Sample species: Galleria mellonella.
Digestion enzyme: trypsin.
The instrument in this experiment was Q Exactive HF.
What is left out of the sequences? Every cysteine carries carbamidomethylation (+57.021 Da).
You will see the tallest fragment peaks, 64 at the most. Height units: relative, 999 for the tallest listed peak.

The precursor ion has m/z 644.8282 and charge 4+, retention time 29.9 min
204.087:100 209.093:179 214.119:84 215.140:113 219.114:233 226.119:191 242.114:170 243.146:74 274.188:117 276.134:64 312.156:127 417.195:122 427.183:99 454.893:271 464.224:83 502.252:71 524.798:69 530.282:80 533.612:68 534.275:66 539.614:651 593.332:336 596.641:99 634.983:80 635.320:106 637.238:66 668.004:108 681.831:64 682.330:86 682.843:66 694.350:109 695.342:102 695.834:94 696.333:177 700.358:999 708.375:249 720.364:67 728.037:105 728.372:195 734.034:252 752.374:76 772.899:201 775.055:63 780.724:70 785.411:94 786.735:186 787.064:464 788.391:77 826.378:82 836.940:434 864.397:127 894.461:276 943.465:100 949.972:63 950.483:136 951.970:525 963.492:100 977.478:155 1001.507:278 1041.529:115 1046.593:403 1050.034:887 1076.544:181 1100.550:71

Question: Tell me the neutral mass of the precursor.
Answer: Taking the proton mass 1.00728 off the m/z and then multiplying by 4 gives 2575.284 Da.

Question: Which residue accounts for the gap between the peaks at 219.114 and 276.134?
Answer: The spacing of 57.020 matches glycine (G), whose residue mass is 57.021.

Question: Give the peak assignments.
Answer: 274.19 = y2+ +VR, 524.80 = y9++, 593.33 = y10++ +H, 708.38 = y12++ +TE, 772.90 = y13++ +E, 836.94 = y14++ +K, 894.46 = y15++ +D, 596.64 = y15+++, 951.97 = y16++ +D, 634.98 = y16+++, 1001.51 = y17++ +V, 668.00 = y17+++, 1050.03 = y18++ +P, 700.36 = y18+++, 1100.55 = y19++ +T, 734.03 = y19+++, 786.74 = y21+++ +GT, 219.11 = b2+ +AF, 276.13 = b3+ +G, 696.33 = b13++, 943.47 = y16-NH3++, 1041.53 = y18-NH3++, 312.16 = int(PVD), 427.18 = int(PVDD), 635.32 = y16+++ isotope, 787.06 = y21+++ isotope

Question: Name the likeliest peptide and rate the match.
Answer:
1. AFGTTPVDDKETEHREGFTALVR - 0.99

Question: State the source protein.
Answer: Chitinase-like protein EN03 isoform X1 (LOC113519442, A0A6J1X3D8), residues 182 to 204 (shared; other genes: 1).